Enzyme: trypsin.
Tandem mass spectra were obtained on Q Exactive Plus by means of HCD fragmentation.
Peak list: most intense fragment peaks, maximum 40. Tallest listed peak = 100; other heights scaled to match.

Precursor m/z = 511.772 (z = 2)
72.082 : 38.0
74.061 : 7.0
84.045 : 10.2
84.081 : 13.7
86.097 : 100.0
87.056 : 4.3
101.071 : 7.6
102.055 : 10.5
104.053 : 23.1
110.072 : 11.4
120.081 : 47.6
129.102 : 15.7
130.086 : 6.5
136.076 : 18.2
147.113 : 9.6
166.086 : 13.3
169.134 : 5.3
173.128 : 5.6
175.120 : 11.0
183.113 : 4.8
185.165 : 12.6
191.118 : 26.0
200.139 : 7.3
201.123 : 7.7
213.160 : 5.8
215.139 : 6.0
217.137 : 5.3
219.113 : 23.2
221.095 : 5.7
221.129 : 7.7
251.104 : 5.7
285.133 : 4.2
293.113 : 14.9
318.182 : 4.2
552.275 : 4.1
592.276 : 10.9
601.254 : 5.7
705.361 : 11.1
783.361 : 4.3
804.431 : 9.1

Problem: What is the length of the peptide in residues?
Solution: 9 amino acid residues.

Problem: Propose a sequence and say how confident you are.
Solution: AFVIANMEK 99%

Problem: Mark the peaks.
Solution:
Imm-L/I	86.097
Imm-F	120.081
Imm-V	72.082
a2+	191.118
b2+	219.113
Imm-M	104.053
y1-H2O+	129.102
Imm-K-NH3	84.081
internal VI-CO	185.165
y6+	705.361
y5+	592.276
Imm-E	102.055
Imm-E-H2O	84.045
y1+	147.113
y7+	804.431
y1-NH3+	130.086
internal VI	213.160
Imm-N	87.056
b3+	318.182